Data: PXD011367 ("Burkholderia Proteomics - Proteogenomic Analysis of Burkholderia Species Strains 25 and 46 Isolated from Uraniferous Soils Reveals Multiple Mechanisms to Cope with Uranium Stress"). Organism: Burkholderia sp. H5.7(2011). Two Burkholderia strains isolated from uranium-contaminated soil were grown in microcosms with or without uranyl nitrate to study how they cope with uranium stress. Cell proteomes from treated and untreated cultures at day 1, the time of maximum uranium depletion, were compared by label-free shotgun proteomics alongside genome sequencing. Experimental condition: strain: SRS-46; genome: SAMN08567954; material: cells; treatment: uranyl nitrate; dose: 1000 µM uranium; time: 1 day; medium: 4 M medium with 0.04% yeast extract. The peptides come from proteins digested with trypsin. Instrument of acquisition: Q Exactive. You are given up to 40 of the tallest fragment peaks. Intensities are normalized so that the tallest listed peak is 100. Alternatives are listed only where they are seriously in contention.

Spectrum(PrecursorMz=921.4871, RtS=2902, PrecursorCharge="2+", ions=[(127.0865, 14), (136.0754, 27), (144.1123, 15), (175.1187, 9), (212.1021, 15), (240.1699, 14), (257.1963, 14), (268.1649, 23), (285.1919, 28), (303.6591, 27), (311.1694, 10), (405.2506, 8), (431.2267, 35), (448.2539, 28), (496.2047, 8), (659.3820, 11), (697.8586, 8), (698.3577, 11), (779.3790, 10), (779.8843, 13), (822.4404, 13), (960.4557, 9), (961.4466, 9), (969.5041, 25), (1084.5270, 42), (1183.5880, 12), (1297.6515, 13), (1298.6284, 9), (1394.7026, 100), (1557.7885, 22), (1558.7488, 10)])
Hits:
- K[+43.0058]LYPNVDFYSGIVQR: 70%
- [+43.0058]-KLYPNVDFYSGIVQR: 15%
The fragments leave the site open.
Precursor neutral mass: 1840.960 Da
Interpreted peaks (top candidate):
ion	m/z
immonium Y	136.08
a1	144.11
y1	175.12
internal PN	212.10
a2	257.20
b2-NH3	268.16
b2	285.19
internal PNV	311.17
b3-NH3	431.23
b3	448.25
y6	659.38
y12^2+	697.86
y12^2+ M+1	698.36
y13^2+	779.38
y13^2+ M+1	779.88
y7	822.44
y8	969.50
y9	1084.53
b9	1183.59
y11	1297.65
y12	1394.70
y13	1557.79